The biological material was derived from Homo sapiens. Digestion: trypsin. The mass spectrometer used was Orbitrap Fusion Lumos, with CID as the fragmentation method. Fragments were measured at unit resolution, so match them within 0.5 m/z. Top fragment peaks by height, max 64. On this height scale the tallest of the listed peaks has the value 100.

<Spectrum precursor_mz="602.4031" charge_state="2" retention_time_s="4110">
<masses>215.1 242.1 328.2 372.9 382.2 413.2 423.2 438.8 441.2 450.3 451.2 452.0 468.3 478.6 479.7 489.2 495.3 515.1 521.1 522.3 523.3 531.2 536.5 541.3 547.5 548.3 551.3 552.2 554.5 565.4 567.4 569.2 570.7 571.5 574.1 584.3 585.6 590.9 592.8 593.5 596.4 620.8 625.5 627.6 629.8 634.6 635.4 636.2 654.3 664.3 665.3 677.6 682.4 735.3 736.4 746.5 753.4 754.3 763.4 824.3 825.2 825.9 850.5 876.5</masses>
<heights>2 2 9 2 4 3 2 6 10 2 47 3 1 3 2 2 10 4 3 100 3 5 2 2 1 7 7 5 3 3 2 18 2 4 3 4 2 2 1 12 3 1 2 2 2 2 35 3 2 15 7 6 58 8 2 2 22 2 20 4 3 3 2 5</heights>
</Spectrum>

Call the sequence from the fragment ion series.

The precursor is at m/z 602.4031, its charge is 2+, and its neutral mass is 1202.792 Da.

The y ladder begins at 19.018 (water plus a proton) and is read from the C-terminus:
y1 451.2: +432.2 = K(+304.21)
y2 522.3: +71.1 = A
y3 635.4: +113.1 = L/I
y4 763.4: +128.0 = Q
y5 876.5: +113.1 = L/I
MH+ minus the last y ion: 327.3 = an unread stretch

Reading the b ions from the N-terminus, with a proton (1.007) as the start:
b2 215.1: +214.1 = a gap that could be D + V, or L/I + T
b3 328.2: +113.1 = L/I
b4 441.2: +113.0 = L/I
b5 569.2: +128.0 = Q
b6 682.4: +113.2 = L/I
b7 753.4: +71.0 = A
What remains between the final b ion and the whole peptide (MH+, less water)? 432.4 = K(+304.21)

That gives {214.1}LLQLAK(tmtpro); these steps do not settle the rest. Any L could be I.

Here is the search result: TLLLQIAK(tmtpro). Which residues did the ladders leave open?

214.1 Da is TL, whose residues add up to 214.132.
Its calculated mass is 1202.792 Da, and the precursor gives 1202.792.

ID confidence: 99%
Peaks accounted for:
* 215.1 = b2
* 328.2 = b3
* 382.2 = y4^2
* 413.2 = a4
* 423.2 = b4-18
* 441.2 = b4
* 451.2 = y1
* 452.0 = y1 isotope
* 495.3 = y6^2
* 522.3 = y2
* 523.3 = y2 isotope
* 541.3 = a5
* 551.3 = b5-18
* 569.2 = b5
* 593.5 = p-18^2
* 635.4 = y3
* 636.2 = y3 isotope
* 664.3 = b6-18
* 682.4 = b6
* 735.3 = b7-18
* 746.5 = y4-17
* 753.4 = b7
* 754.3 = b7 isotope
* 763.4 = y4
* 876.5 = y5